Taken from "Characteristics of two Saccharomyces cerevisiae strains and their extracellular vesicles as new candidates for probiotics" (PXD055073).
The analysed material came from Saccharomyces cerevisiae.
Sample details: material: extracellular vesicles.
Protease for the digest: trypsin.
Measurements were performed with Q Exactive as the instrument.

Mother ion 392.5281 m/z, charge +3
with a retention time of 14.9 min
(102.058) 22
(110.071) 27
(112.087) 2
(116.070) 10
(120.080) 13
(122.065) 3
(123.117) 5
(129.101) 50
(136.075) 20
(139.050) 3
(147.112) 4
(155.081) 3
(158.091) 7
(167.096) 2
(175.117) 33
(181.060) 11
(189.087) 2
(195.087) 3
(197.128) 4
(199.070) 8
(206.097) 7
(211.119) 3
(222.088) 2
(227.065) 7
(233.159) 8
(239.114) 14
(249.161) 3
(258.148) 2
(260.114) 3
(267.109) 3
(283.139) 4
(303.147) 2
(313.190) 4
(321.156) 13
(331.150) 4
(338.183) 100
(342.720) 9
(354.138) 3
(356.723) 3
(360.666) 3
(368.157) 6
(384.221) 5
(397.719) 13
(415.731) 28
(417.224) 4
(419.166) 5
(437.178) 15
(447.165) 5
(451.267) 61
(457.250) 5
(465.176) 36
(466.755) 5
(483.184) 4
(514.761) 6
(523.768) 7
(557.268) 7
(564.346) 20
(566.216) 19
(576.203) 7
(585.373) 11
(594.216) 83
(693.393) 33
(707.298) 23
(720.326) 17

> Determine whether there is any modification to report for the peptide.
No, none to report.

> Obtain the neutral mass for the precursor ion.
1174.562 Da, i.e. (m/z − 1.00728) × 3.

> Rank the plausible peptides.
EDTHELLYR
Probability correct: 0.99

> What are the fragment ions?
{"110.07": "Imm-H", "112.09": "Imm-R-NH3", "136.08": "Imm-Y", "158.09": "y1-NH3", "175.12": "y1", "211.12": "internal TH-CO", "227.07": "b2-H2O", "239.11": "internal TH", "267.11": "internal HE", "321.16": "y2-NH3", "338.18": "y2", "354.14": "internal DTH", "368.16": "internal THE", "415.73": "y6++", "451.27": "y3", "457.25": "y7-H2O++", "465.18": "b4-H2O", "483.18": "b4", "514.76": "y8-H2O++", "523.77": "y8++", "564.35": "y4", "594.22": "b5-H2O", "693.39": "y5", "707.30": "b6-H2O"}

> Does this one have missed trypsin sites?
It has none.

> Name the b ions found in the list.
b4.

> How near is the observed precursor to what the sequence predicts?
Theoretical m/z 392.5279; mass error +0.5 ppm.

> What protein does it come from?
Multisite-specific tRNA:(cytosine-C(5))-methyltransferase (NCL1, P38205), residues 633 to 641.